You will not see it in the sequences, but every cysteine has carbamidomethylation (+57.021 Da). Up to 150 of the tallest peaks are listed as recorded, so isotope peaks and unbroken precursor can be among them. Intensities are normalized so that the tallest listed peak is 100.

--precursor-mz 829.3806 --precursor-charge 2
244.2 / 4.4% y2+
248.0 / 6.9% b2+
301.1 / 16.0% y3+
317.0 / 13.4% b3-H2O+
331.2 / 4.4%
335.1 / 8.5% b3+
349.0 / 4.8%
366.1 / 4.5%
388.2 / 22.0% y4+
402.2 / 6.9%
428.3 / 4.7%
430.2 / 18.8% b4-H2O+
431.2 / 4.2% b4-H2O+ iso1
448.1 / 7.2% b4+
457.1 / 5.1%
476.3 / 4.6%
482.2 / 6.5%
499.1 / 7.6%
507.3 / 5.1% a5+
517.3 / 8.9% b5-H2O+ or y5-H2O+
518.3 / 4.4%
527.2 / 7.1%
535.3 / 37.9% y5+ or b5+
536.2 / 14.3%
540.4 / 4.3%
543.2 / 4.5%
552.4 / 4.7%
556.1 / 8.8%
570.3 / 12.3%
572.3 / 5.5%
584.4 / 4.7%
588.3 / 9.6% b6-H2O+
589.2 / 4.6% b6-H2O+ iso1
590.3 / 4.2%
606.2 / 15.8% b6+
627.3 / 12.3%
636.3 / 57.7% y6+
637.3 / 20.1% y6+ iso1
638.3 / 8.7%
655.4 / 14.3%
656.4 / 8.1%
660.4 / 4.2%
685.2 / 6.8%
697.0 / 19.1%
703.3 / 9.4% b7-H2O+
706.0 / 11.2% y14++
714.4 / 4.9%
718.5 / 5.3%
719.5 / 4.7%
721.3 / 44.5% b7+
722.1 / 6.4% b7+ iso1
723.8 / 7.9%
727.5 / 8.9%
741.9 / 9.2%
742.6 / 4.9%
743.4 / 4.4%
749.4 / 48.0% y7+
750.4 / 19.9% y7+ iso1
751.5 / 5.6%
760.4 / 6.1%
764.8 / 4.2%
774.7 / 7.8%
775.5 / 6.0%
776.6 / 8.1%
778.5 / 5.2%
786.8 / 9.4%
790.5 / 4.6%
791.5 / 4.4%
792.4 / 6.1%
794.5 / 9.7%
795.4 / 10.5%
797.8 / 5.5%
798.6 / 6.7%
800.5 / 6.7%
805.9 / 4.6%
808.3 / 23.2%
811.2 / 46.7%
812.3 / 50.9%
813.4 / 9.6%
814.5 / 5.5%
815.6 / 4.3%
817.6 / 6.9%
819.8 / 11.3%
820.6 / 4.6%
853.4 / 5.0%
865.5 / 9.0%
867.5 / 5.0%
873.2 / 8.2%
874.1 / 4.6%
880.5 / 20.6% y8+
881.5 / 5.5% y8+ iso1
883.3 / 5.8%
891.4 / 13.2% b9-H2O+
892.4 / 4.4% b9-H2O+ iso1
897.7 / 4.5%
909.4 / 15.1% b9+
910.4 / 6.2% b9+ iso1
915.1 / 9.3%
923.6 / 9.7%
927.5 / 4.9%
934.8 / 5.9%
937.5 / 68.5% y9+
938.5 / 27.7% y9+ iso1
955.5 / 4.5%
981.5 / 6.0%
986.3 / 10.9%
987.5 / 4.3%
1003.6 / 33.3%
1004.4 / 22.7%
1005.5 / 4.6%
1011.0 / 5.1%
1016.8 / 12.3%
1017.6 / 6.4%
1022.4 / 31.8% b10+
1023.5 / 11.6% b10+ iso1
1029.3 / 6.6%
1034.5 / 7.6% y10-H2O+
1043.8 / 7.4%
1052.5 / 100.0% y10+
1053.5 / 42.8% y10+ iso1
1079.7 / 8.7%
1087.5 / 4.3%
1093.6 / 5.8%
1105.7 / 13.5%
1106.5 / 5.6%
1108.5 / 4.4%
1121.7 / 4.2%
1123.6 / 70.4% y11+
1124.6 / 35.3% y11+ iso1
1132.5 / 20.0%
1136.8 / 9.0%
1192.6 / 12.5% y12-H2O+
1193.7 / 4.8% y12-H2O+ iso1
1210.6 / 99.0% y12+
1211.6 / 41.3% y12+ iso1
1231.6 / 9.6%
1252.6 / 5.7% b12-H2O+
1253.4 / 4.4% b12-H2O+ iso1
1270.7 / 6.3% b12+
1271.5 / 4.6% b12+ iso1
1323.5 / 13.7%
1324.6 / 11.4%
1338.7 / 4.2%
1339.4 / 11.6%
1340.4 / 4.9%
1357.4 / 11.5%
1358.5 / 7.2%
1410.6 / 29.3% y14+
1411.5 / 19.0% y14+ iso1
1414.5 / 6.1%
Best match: SCSLSADGMLTFSGPK
Probability: 99%
PTMs: only the fixed ones
Elemental formula: C69H112N18O25S2
Calculated mass: 1656.7487 Da
Intensity explained: 55%
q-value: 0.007
From protein: Alpha-crystallin A chain (Cryaa, P24623)
Protein positions: 153-168
Taxon: Rattus norvegicus
Peptide ends: one end was not made by the enzyme
Order taken from the database: S1-C2, T11-F12, P15-K16

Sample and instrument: Sample source (organism): Rattus norvegicus. Experimental condition: strain: Brown Norway; material: retina. Proteins were subjected to digestion with trypsin. Instrument: LTQ Orbitrap Velos. Expect fragment mass errors of up to 0.5 m/z.